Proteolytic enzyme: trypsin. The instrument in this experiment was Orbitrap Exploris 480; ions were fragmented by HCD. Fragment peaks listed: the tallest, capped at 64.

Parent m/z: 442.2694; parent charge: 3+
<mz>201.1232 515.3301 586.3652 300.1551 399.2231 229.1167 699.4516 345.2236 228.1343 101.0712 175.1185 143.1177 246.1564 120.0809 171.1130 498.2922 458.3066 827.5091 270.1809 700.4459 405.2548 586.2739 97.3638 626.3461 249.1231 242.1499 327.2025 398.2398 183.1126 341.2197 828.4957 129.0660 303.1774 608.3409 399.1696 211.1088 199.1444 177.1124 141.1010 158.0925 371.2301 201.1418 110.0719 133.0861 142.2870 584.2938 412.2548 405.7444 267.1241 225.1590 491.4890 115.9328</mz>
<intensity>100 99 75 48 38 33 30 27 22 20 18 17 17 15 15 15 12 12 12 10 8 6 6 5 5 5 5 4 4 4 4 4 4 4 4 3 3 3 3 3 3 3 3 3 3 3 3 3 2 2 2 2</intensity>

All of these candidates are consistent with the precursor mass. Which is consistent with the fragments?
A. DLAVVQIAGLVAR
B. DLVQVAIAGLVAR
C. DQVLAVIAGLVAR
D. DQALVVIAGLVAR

The answer is A. Matching b and y ions: 13 for A, 9 for B, 8 for C and 8 for D.

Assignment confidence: almost certain
Explained peaks: 101.0712: Imm-Q | 129.0660: int AG | 143.1177: int AV-CO | 158.0925: y1-NH3+ | 171.1130: int AV | 175.1185: y1+ | 199.1444: int VV | 201.1232: a2+ | 211.1088: b2-H2O+ | 228.1343: int VQ | 229.1167: b2+ | 242.1499: int QI | 246.1564: y2+ | 270.1809: int AVV | 300.1551: b3+ | 327.2025: int VVQ | 341.2197: int VQI | 345.2236: y3+ | 371.2301: a4+ | 398.2398: int AVVQ | 399.2231: b4+ | 405.7444: y8-NH3++ | 412.2548: int VQIA | 458.3066: y4+ | 498.2922: b5+ | 515.3301: y5+ | 586.3652: y6+ | 608.3409: b6-H2O+ | 626.3461: b6+ | 699.4516: y7+ | 827.5091: y8+